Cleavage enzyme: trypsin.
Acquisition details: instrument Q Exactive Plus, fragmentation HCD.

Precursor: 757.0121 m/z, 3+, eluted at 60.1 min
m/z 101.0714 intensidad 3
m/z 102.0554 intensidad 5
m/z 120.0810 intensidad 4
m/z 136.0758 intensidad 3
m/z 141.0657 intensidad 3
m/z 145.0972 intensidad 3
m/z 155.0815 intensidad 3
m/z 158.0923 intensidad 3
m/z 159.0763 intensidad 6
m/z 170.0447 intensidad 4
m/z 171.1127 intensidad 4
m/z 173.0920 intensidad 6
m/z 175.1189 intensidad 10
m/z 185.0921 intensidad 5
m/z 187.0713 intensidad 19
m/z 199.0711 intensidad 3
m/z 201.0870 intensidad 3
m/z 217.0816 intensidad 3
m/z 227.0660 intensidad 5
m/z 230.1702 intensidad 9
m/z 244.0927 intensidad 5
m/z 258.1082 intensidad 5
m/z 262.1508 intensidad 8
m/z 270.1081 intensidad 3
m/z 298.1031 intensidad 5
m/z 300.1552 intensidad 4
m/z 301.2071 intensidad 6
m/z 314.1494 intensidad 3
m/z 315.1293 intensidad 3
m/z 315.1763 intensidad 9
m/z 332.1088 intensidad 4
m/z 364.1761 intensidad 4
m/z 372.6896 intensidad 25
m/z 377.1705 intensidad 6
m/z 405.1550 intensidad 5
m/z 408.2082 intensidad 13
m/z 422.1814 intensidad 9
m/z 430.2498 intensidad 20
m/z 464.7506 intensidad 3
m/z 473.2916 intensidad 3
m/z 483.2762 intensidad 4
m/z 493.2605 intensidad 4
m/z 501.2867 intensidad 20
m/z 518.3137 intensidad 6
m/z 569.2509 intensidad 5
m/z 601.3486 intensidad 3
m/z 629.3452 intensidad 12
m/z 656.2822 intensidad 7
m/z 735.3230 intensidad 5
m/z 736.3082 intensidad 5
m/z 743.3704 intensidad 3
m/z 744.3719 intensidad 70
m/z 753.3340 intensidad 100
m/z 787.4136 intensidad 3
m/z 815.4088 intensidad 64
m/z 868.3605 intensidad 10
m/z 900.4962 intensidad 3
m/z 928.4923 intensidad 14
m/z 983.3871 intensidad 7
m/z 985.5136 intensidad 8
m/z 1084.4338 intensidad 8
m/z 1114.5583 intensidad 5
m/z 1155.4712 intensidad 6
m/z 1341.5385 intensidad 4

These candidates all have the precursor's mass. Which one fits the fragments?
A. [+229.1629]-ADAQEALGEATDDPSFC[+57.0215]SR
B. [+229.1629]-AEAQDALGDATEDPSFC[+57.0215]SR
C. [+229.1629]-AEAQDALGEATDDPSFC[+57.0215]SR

C; [+229.1629]-AEAQDALGEATDDPSFC[+57.0215]SR. The b and y ion matches total 18 for A, 17 for B and 21 for C.

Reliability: 99%
Annotated peaks: 101.0714 = imm Q | 102.0554 = imm E | 120.0810 = imm F | 145.0972 = internal AT-CO | 155.0815 = internal AT-H2O | 158.0923 = y1-NH3 | 159.0763 = internal DA-CO | 171.1127 = internal LG | 173.0920 = internal AT | 175.1189 = y1 | 185.0921 = internal PS | 187.0713 = internal DA | 199.0711 = internal TD-H2O | 201.0870 = internal EA | 217.0816 = internal TD | 230.1702 = cleaved tag | 244.0927 = internal QD | 258.1082 = internal GEA | 262.1508 = y2 | 300.1552 = internal DAL | 301.2071 = b1 | 315.1293 = internal AQD | 332.1088 = internal TDD | 377.1705 = y6++ | 405.1550 = y3-NH3 | 422.1814 = y3 | 430.2498 = b2 | 473.2916 = a3 | 483.2762 = b3-H2O | 501.2867 = b3 | 569.2509 = y4 | 601.3486 = a4 | 629.3452 = b4 | 656.2822 = y5 | 735.3230 = y6-H2O | 736.3082 = y6-NH3 | 744.3719 = b5 | 753.3340 = y6 | 787.4136 = a6 | 815.4088 = b6 | 868.3605 = y7 | 900.4962 = a7 | 928.4923 = b7 | 983.3871 = y8 | 985.5136 = b8 | 1084.4338 = y9 | 1114.5583 = b9 | 1155.4712 = y10 | 1341.5385 = y12